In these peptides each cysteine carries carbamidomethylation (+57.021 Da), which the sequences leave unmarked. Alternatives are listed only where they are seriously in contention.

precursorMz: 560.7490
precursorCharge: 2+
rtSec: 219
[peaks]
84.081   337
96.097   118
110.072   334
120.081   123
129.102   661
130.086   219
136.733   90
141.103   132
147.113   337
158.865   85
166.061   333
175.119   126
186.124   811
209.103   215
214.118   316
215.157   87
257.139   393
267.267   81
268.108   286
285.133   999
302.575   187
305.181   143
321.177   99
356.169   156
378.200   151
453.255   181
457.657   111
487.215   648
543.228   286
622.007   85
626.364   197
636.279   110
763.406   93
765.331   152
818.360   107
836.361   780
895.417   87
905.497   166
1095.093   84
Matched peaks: 84.08 -> immonium K-NH3 | 110.07 -> immonium H | 120.08 -> immonium F | 129.10 -> y1-H2O | 130.09 -> y1-NH3 | 147.11 -> y1 | 209.10 -> int HA | 257.14 -> a2 | 285.13 -> b2 | 321.18 -> y3 | 356.17 -> b3 | 378.20 -> y4 | 487.22 -> y9^2+ | 636.28 -> y6 | 765.33 -> y7 | 818.36 -> y8-H2O | 836.36 -> y8
Rank 1: FHAEEEGSSK (very strong)
Mods: none | Chemical formula: C47H69N13O19 | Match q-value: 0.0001 | Source protein: Phosphoglycerate kinase (ASPBRDRAFT_121608, A0A1L9UQT3) | Location: 124-133 | Protein's organism: Aspergillus brasiliensis | Precursor neutral mass: 1119.483 Da

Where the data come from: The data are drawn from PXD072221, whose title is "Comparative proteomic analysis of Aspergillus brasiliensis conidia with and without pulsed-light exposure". The sample material stems from Aspergillus brasiliensis CBS 101740. Recorded for this sample: strain: CBS 101740; material: conidia; treatment: pulsed light; dose: 1.24 J/cm2. Proteolytic enzyme: trypsin. Analysis was carried out on Q Exactive HF.